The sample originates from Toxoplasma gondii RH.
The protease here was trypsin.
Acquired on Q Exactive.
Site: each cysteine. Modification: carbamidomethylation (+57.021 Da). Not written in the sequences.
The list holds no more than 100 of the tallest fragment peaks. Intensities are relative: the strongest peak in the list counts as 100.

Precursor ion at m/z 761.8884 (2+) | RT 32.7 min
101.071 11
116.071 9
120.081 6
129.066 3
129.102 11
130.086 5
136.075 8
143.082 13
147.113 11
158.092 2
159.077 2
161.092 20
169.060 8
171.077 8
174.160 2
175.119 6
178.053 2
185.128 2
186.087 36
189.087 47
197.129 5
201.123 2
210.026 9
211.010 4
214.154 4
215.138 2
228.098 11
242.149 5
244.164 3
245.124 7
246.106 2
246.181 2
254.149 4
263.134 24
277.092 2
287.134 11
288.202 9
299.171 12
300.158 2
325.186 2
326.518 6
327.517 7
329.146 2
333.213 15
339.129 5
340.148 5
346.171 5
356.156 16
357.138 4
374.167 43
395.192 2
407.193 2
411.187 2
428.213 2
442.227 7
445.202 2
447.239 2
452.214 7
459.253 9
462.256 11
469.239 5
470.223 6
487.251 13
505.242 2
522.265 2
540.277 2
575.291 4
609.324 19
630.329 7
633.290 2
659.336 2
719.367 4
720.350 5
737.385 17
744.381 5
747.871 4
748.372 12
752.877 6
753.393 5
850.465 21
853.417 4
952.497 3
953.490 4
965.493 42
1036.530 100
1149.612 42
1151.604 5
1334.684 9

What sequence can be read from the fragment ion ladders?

Given a precursor m/z of 761.8884 and a charge of 2+, the neutral mass equals 1521.762 Da.

The y ladder begins at 19.018 (water plus a proton) and is read from the C-terminus:
y1 147.113: +128.095 = K
y2 246.181: +99.068 = V
y3 333.213: +87.032 = S
y4 462.256: +129.043 = E
y5 609.324: +147.068 = F
y6 737.385: +128.061 = Q
y7 850.465: +113.080 = L/I
y8 965.493: +115.028 = D
y9 1036.530: +71.037 = A
y10 1149.612: +113.082 = L/I
y12 1334.684: +185.072 = a gap that fits A + N, or G + Q (order open)
MH+ exceeds the last y ion by 188.09, corresponding to a gap that fits S + T (order open)

b series from the N-terminal end, starting value H+ (1.007):
b2 189.087: +188.080 = a gap that fits G + M, or S + T (order open)
b3 246.106: +57.019 = G
b4 374.167: +128.061 = Q
b5 487.251: +113.084 = L/I

These singly charged ions give only part of the sequence: [gap 188.080]GQLADLQFESVK. L is written for L/I.

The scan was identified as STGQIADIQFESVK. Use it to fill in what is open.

188.080 = ST (calculated 188.080)
The peptide's calculated mass is 1521.767 Da.

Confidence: very strong
Marked peaks: 1036.53 [y9+], 189.09 [b2+], 374.17 [b4+], 1149.61 [y10+], 965.49 [y8+], 186.09 [internal-GQ], 850.47 [y7+], 161.09 [a2+], 609.32 [y5+], 737.39 [y6+], 356.16 [b4-H2O+], 333.21 [y3+], 487.25 [b5+], 299.17 [internal-GQI], 147.11 [y1+], 462.26 [y4+], 287.13 [internal-TGQ], 228.10 [b3-H2O+], 129.10 [y1-H2O+], 101.07 [Imm-Q], 459.25 [a5+], 1334.68 [y12+], 171.08 [b2-H2O+], 630.33 [y11-H2O++], 120.08 [Imm-F], 470.22 [b5-NH3+], 242.15 [internal-QI], 130.09 [y1-NH3+], 469.24 [b5-H2O+], 346.17 [a4+], 720.35 [y6-NH3+], 214.15 [internal-QI-CO], 719.37 [y6-H2O+], 357.14 [b4-NH3+], 659.34 [y12-NH3++], 159.08 [internal-TG], 300.16 [internal-IAD], 246.18 [y2+], 158.09 [internal-GQ-CO], 540.28 [b6-H2O+], 246.11 [b3+], 428.21 [internal-QIAD], 185.13 [internal-IA]